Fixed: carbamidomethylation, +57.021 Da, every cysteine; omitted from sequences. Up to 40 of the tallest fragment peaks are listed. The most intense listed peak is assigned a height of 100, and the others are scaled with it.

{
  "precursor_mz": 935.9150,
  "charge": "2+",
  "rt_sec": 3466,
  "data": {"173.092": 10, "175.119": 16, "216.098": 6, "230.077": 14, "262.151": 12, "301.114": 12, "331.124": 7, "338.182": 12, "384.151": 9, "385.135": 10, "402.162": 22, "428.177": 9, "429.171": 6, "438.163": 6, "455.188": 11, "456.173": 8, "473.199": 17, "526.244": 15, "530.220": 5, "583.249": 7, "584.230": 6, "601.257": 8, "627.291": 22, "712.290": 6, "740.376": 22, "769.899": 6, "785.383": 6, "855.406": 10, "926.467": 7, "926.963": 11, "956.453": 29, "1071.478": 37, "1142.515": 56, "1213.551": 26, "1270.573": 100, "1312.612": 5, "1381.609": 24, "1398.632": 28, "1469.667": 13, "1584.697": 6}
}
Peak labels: y(1) +R (175.12) | y(2) +Y (338.18) | y(4) +GM (526.24) | y(5) +T (627.29) | y(6) +I (740.38) | y(7) +D (855.41) | y(8) +T (956.45) | y(9) +D (1071.48) | y(10) +A (1142.52) | y(11) +A (1213.55) | y(12) +G (1270.57) | y(13) +Q (1398.63) | y(14) +A (1469.67) | y(15) +D (1584.70) | b(2) +AT (173.09) | b(4) +ND (402.16) | b(5) +A (473.20) | b(6) +Q (601.26) | y(13)-NH3 (1381.61) | b(4)-H2O (384.15) | b(4)-NH3 (385.14) | b(5)-H2O (455.19) | b(5)-NH3 (456.17) | b(6)-H2O (583.25) | b(6)-NH3 (584.23) | b(8)-NH3 (712.29) | internal TN (216.10) | internal ND (230.08) | internal NDA (301.11) | internal TND (331.12) | internal NDAQ (429.17)
First choice: ATNDAQGAADTDITGMYR (prob. 0.99)
PTMs: none
Formula: C75H119N23O31S
Matched intensity: 90%
Bond coverage: 15 of 17
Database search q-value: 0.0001
From protein: Kinase, NEK (GL50803_0017231, A8BLD9)
Observed mass: 1869.815 Da

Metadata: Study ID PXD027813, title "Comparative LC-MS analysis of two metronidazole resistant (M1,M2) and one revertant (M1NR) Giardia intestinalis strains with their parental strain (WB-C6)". Organism: Giardia lamblia ATCC 50803. Experimental condition: material: trophozoite cells; medium: TYI-S-33; strain: WB-C6; genotype: parental, metronidazole sensitive. Proteolytic enzyme: trypsin. Acquisition details: instrument Q Exactive Plus, fragmentation HCD.